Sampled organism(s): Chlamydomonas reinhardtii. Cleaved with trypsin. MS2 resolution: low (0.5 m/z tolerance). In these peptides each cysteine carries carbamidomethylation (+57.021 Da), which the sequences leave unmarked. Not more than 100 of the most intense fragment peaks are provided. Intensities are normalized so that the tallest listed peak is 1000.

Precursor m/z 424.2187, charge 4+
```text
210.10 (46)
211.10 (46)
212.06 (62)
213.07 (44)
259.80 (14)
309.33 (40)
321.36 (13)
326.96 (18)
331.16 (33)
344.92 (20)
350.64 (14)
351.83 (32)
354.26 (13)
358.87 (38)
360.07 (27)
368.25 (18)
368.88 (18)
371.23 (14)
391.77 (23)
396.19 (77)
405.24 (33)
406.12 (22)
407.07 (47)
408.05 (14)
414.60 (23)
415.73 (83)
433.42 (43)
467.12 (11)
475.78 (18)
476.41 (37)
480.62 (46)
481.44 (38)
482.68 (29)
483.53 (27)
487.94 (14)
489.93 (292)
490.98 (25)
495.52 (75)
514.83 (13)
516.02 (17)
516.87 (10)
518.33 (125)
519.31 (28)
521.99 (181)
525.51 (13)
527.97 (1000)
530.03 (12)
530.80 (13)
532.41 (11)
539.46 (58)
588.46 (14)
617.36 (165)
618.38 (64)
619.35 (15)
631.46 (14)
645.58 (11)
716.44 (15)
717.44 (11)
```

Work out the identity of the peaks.
y4 = 518.33 | y5 +V = 617.36 | y15³⁺ = 527.97 | b4 = 405.24 | b10²⁺ = 489.93 | b11²⁺ +V = 539.46 | y4 13C = 519.31

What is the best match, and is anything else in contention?
LPGHSGSVNEVVFHSK (prob. 99%)